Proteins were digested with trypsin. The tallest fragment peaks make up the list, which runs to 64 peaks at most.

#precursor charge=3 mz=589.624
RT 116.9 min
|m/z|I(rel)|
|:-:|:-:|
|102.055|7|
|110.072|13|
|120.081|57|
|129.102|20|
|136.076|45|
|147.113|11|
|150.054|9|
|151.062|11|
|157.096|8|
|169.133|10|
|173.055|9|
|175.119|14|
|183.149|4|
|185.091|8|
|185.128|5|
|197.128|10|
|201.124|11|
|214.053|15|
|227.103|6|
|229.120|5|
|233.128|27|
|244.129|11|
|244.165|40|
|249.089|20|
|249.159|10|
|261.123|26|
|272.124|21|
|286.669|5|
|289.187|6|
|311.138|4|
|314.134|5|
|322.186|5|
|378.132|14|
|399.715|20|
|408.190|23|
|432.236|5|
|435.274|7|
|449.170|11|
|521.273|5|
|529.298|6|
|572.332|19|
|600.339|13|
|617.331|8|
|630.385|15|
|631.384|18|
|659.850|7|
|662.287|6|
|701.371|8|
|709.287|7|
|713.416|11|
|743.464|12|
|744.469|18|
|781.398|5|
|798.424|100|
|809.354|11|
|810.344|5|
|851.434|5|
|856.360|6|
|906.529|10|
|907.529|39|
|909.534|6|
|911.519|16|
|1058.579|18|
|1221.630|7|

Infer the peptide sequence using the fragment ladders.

From precursor m/z 589.624 and charge 3+, the neutral mass comes to 1765.850 Da.

The y series goes from the C-terminus, and its starting value is water plus a proton (19.018):
y1 175.119: +156.101 = R
y2 322.186: +147.067 = F
y3 435.274: +113.088 = L/I
y4 572.332: +137.058 = H
y5 701.371: +129.039 = E
y6 798.424: +97.053 = P
y7 911.519: +113.095 = L/I
y8 1058.579: +147.060 = F
y9 1221.630: +163.051 = Y
Between the last y ion and the whole peptide (MH+): 545.23 = a gap (residues unknown)

Stepping through the b ions from the N-terminus, beginning from a proton (1.007):
b2 249.089: +248.082 = a gap (could be M(+15.99) + T, in either order)
b3 378.132: +129.043 = E
b4 449.170: +71.038 = A
b6 709.287: +260.117 = a gap (could be L/I + M(+15.99), or P + Y, in either order)
b7 856.360: +147.073 = F

The complement of y 1221.630 lies 97.06 from b 449.170: P

Partial sequence: (248.082 Da)EAPYFLPEHLFR. L stands for leucine or isoleucine, which have the same mass.

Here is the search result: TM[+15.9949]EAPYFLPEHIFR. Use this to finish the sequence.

TM[+15.9949] weighs 248.083, for the gap of 248.082.
Whole peptide: calculated 1765.850 Da, measured 1765.850.

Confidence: near certain, 99%
Peak identities:
102.055,Imm-E
110.072,Imm-H
120.081,Imm-F
136.076,Imm-Y
175.119,y1
185.091,b2-CH4SO
227.103,int(PE)
233.128,int(PY-CO)
249.089,b2
261.123,int(PY)
286.669,y4^2
311.138,int(YF)
314.134,b3-CH4SO
322.186,y2
378.132,b3
399.715,y6^2
408.190,int(PYF)
435.274,y3
449.170,b4
521.273,y8-NH3^2
572.332,y4
659.850,y10^2
701.371,y5
709.287,b6
781.398,y6-NH3
798.424,y6
856.360,b7
911.519,y7
1058.579,y8
1221.630,y9
Probable co-eluting peptide: DGVYILDLAAK (2+), giving y1 147.113, b2 173.055, b3 272.124, y3 289.187, y6 630.385, y7 743.464, y8 906.529